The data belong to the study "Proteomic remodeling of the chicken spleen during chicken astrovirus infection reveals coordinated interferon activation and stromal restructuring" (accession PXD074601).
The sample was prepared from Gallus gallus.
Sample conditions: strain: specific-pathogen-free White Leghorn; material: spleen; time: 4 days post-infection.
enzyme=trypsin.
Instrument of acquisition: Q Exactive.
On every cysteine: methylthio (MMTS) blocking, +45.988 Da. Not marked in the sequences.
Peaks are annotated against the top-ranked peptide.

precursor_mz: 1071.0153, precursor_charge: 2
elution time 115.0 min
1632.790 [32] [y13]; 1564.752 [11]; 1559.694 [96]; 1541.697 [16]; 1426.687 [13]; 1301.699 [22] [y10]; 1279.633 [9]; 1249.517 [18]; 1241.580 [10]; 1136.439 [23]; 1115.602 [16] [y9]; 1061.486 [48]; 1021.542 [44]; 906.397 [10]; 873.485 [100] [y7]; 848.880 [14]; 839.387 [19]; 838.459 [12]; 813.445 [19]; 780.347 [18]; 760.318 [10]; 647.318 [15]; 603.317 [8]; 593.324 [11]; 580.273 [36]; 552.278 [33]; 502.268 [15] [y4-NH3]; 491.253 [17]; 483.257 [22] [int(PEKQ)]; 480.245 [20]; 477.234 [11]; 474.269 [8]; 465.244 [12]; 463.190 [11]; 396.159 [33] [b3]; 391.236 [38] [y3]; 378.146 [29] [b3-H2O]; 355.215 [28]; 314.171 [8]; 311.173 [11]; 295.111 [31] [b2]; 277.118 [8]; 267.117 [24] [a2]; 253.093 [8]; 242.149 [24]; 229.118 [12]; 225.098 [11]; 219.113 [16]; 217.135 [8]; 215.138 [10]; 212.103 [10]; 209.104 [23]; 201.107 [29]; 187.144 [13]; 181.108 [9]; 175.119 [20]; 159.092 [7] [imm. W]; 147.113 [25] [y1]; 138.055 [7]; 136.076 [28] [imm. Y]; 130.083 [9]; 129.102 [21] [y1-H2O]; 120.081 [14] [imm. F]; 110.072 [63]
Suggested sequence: YMTISDEWEIPEKQPFK - very strong, 99%
Modifications: none | Molecular formula: C99H145N21O30S | Calculated monoisotopic mass: 2140.0187 Da | Share of listed intensity explained: 34% | Species: Gallus gallus | Neutral mass: 2140.016 Da